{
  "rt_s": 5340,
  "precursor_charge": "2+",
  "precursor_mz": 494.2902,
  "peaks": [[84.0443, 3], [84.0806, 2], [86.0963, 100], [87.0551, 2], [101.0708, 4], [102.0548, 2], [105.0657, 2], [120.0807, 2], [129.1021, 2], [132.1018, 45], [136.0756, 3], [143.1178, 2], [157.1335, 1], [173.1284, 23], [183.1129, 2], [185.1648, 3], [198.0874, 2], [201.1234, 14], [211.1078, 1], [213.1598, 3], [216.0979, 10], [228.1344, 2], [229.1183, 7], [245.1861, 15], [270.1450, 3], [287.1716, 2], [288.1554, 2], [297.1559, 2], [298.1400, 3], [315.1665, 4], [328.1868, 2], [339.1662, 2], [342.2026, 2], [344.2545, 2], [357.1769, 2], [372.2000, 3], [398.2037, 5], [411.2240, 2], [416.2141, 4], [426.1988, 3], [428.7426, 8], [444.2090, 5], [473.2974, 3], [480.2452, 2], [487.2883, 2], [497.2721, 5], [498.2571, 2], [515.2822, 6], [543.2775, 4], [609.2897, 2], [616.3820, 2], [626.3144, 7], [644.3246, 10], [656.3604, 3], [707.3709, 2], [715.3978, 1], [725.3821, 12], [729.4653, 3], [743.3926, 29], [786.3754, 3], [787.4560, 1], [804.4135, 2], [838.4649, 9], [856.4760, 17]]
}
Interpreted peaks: 84.0443 -> imm. E-H2O, 86.0963 -> imm. L/I, 101.0708 -> imm. Q, 102.0548 -> imm. E, 132.1018 -> y1, 173.1284 -> a2, 183.1129 -> b2-H2O, 185.1648 -> int VI-CO, 198.0874 -> int SQ-H2O, 201.1234 -> b2, 211.1078 -> int VE-H2O, 213.1598 -> int VI, 216.0979 -> int SQ, 228.1344 -> int QV, 229.1183 -> int VE, 245.1861 -> y2, 270.1450 -> b3-H2O, 288.1554 -> b3, 297.1559 -> int SQV-H2O, 315.1665 -> int SQV, 328.1868 -> int VEV, 339.1662 -> int QVE-H2O, 342.2026 -> int EVI, 344.2545 -> y3, 357.1769 -> int QVE, 398.2037 -> b4-H2O, 416.2141 -> b4, 444.2090 -> int SQVE, 473.2974 -> y4, 487.2883 -> a5, 497.2721 -> b5-H2O, 498.2571 -> b5-NH3, 515.2822 -> b5, 626.3144 -> b6-H2O, 644.3246 -> b6, 715.3978 -> a7, 725.3821 -> b7-H2O, 743.3926 -> b7, 787.4560 -> y7, 838.4649 -> b8-H2O, 856.4760 -> b8
Interpretation: SLSQVEVIL
Reliability: 99%
PTMs: none | Theoretical neutral mass: 986.5648 Da | Share of listed intensity explained: 86% | Protein: Laminin subunit beta-1 (LAMB1, P07942) | Precursor neutral mass: 986.566 Da

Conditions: The sample comes from Homo sapiens. Experimental condition: run type: fraction series; strain: SK-N-MC expressing HLA-A*02:01; material: cells; health: Ewing sarcoma; treatment: interferon gamma; dose: 100 IU/mL; time: 24 h; extract: HLA class I peptides (bb7.2 immunoprecipitation); fraction: 7. There was no protease digestion in this experiment. Instrument: Orbitrap Fusion (fragmentation by HCD).